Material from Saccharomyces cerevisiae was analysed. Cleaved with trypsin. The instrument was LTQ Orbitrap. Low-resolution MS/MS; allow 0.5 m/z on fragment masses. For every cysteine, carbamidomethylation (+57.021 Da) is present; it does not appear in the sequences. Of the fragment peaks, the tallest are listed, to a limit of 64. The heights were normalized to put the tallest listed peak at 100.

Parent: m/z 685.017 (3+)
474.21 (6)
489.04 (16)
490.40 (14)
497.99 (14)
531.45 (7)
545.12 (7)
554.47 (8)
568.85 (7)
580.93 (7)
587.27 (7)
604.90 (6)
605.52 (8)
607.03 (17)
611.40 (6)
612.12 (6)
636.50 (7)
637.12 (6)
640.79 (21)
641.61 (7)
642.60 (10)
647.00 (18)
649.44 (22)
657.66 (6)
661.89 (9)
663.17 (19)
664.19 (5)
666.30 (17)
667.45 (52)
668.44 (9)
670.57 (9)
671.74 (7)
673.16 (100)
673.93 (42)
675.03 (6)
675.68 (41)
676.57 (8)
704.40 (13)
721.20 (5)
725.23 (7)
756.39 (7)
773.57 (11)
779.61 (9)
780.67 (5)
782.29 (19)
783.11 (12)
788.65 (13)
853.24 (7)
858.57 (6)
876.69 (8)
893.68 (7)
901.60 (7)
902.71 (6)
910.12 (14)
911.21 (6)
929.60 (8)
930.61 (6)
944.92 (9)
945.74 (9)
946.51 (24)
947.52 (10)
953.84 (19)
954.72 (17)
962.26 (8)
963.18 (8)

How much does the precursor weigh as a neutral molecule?
The calculation (m/z − 1.00728) × 3 returns 2052.029 Da.

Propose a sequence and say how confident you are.
DLDK[+6.0201]YDHTINQVDSLHK[+6.0201] (confidence 99%)

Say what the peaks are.
y4 490.40
b8(2+) 497.99
b9(2+) 554.47
y10(2+) 580.93
b10(2+) 611.40
y16(3+) 647.00
y11(2+) 649.44
b11(2+) 675.68
y6 704.40
b6 756.39
b13-H2O(2+) 773.57
b13(2+) 782.29
y13(2+) 788.65
y8 946.51
y8 M+1 947.52

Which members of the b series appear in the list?
b6, b8, b9, b10, b11 and b13.

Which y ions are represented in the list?
y4, y6, y8, y10, y11, y13 and y16.